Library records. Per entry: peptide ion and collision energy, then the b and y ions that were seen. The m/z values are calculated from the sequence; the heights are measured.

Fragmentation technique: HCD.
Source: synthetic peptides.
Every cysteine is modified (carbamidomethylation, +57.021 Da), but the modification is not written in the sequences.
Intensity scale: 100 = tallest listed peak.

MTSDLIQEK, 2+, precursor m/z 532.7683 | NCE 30
147.1128 | 9 = y1; 233.0954 | 32 = b2; 276.1554 | 11 = y2; 404.2140 | 20 = y3; 435.1544 | 5 = b4
517.2980 | 21 = y4; 548.2385 | 4 = b5; 630.3821 | 20 = y5; 745.4091 | 16 = y6; 832.4411 | 100 = y7
933.4888 | 59 = y8

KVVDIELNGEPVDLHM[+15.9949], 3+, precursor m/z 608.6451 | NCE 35
166.0532 | 32 = y1; 228.1707 | 6 = b2; 303.1122 | 53 = y2; 315.6494 | 1 = y5^2; 327.2391 | 19 = b3
342.7000 | 3 = b6^2; 364.1758 | 100 = y6^2; 399.2420 | 3 = b7^2; 416.1962 | 26 = y3; 442.2660 | 16 = b4
484.7742 | 11 = b9^2; 531.2231 | 31 = y4; 555.3501 | 28 = b5; 630.2916 | 15 = y5; 684.3926 | 39 = b6
727.3444 | 89 = y6; 797.4767 | 19 = b7; 911.5197 | 4 = b8; 913.4084 | 4 = y8; 968.5411 | 10 = b9
1027.4513 | 2 = y9; 1097.5837 | 6 = b10

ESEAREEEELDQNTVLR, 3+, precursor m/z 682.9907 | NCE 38
175.1190 | 66 = y1; 217.0819 | 9 = b2; 288.2030 | 47 = y2; 346.1245 | 2 = b3; 387.2714 | 33 = y3
488.3191 | 55 = y4; 573.2627 | 8 = b5; 602.3621 | 88 = y5; 702.3053 | 8 = b6; 730.4206 | 85 = y6
815.9052 | 1 = y13^2; 831.3479 | 22 = b7; 845.4476 | 100 = y7; 851.4238 | 8 = y14^2; 915.9451 | 10 = y15^2
958.5316 | 22 = y8; 960.3905 | 41 = b8; 1087.5742 | 7 = y9; 1089.4331 | 54 = b9; 1202.5172 | 6 = b10
1317.5441 | 12 = b11

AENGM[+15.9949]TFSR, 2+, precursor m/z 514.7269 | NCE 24
175.1190 | 8 = y1; 201.0870 | 63 = b2; 262.1510 | 14 = y2; 315.1299 | 11 = b3; 372.1514 | 2 = b4
409.2194 | 13 = y3; 414.6871 | 33 = y7^2; 479.2084 | 12 = y8^2; 510.2671 | 33 = y4; 519.1868 | 2 = b5
657.3025 | 13 = y5; 714.3239 | 45 = y6; 828.3669 | 100 = y7

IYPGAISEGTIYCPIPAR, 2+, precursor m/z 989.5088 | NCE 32
175.1190 | 24 = y1; 277.1547 | 9 = b2; 343.2088 | 55 = y3; 502.2660 | 11 = b5; 553.3456 | 30 = y5
615.3501 | 4 = b6; 713.3763 | 35 = y6; 851.4351 | 62 = y16^2; 876.4396 | 51 = y7; 932.9667 | 5 = y17^2
989.5237 | 100 = y8; 1090.5714 | 17 = y9; 1147.5929 | 61 = y10; 1276.6354 | 32 = y11; 1363.6675 | 98 = y12
1476.7516 | 28 = y13; 1547.7887 | 6 = y14; 1604.8101 | 12 = y15; 1701.8629 | 22 = y16

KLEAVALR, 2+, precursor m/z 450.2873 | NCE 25
175.1190 | 7 = y1; 242.1863 | 15 = b2; 288.2030 | 2 = y2; 359.2401 | 9 = y3; 371.2289 | 8 = b3
386.2398 | 1 = y7^2; 458.3085 | 12 = y4; 529.3456 | 30 = y5; 541.3344 | 3 = b5; 612.3715 | 1 = b6
658.3882 | 100 = y6; 725.4556 | 3 = b7; 771.4723 | 82 = y7

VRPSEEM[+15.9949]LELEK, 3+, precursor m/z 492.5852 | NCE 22
147.1128 | 17 = y1; 256.1768 | 46 = b2; 276.1554 | 17 = y2; 285.1557 | 9 = b5^2; 316.1867 | 9 = y5^2
349.6770 | 23 = b6^2; 389.2395 | 28 = y3; 389.7044 | 37 = y6^2; 423.1947 | 86 = b7^2; 440.2616 | 9 = b4
454.2257 | 15 = y7^2; 479.7368 | 18 = b8^2; 518.2820 | 55 = y4; 544.2581 | 18 = b9^2; 569.3042 | 53 = b5
600.8001 | 7 = b10^2; 610.7894 | 31 = y10^2; 631.3661 | 100 = y5; 665.3214 | 6 = b11^2; 688.8400 | 4 = y11^2
698.3468 | 45 = b6; 778.4015 | 37 = y6; 845.3822 | 23 = b7; 907.4441 | 9 = y7; 958.4662 | 2 = b8
1087.5088 | 4 = b9

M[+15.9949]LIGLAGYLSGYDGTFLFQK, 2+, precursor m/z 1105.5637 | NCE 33
147.1128 | 11 = y1; 261.1267 | 77 = b2; 275.1714 | 16 = y2; 374.2108 | 100 = b3; 422.2398 | 34 = y3
431.2323 | 49 = b4; 535.3239 | 31 = y4; 544.3163 | 17 = b5; 615.3535 | 11 = b6; 672.3749 | 6 = b7
682.3923 | 30 = y5; 783.4399 | 5 = y6; 835.4382 | 13 = b8; 840.4614 | 57 = y7; 955.4883 | 31 = y8
1118.5516 | 17 = y9; 1175.5731 | 34 = y10; 1262.6052 | 56 = y11; 1375.6892 | 35 = y12; 1538.7526 | 10 = y13
1595.7740 | 28 = y14; 1666.8112 | 23 = y15; 1836.9166 | 5 = y17

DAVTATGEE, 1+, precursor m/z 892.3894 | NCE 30
148.0604 | 17 = y1; 187.0713 | 56 = b2; 286.1397 | 100 = b3; 334.1245 | 31 = y3; 387.1874 | 74 = b4
435.1722 | 92 = y4; 458.2245 | 65 = b5; 506.2093 | 35 = y5; 559.2722 | 26 = b6; 607.2570 | 36 = y6